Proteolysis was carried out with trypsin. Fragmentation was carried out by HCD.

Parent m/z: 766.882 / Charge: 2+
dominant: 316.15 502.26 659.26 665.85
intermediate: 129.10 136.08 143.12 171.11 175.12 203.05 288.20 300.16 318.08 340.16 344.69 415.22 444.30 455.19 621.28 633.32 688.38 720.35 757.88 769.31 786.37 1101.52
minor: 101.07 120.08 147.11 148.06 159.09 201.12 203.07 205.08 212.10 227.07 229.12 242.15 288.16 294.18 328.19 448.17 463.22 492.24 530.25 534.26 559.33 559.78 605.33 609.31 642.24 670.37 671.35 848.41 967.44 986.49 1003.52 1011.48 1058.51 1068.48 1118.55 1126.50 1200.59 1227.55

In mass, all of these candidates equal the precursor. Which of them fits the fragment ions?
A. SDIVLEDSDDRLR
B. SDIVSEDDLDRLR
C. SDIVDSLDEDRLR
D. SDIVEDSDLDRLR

C; SDIVDSLDEDRLR.

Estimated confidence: confident
Annotation: {"y8^2": 502.26, "y11^2": 665.85, "b3": 316.15, "y3": 444.30, "y1": 175.12, "y9-NH3": 1101.52, "precursor-H2O^2": 757.88, "y5": 688.38, "b4": 415.22, "y2": 288.20, "y6-NH3": 786.37, "y8-NH3": 986.49, "b2": 203.07, "y4": 559.33, "y5-H2O": 670.37, "y9": 1118.55, "y10^2": 609.31, "y10-NH3": 1200.59, "SL internal": 201.12, "y9^2": 559.78, "y5-NH3": 671.35, "b5": 530.25, "a3": 288.16, "y8": 1003.52, "b11-H2O": 1227.55, "DIV internal": 328.19, "DI internal": 229.12}
Probably co-isolated: QITAQAWDGTTDYQVEETSR/3 at m/z 767.02, with b2 242.15, y4 492.24, y5 621.28, y6 720.35, y7 848.41, y8 1011.48, y9 1126.50